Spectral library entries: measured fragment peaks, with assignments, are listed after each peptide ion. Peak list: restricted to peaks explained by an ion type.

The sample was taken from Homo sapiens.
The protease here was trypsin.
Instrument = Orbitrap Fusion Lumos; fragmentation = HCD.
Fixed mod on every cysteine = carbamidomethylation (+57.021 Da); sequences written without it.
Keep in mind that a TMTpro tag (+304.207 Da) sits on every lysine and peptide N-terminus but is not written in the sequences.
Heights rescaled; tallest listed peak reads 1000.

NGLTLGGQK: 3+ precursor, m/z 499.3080
ion at 186.087, 75 int(GQ) / ion at 281.680, 198 y2-17^2+ / ion at 305.214, 123 whole tag / ion at 419.257, 107 b1 /
ion at 451.320, 1000 y1 / ion at 476.279, 556 b2 / ion at 561.368, 162 a3 / ion at 562.352, 151 y2-17 /
ion at 579.378, 132 y2 / ion at 589.363, 534 b3 / ion at 636.400, 231 y3 / ion at 662.417, 104 a4 /
ion at 672.400, 610 b4-18 / ion at 676.395, 106 y4-17 / ion at 690.410, 810 b4 / ion at 693.421, 654 y4 /
ion at 803.495, 76 b5
Confidence: 99%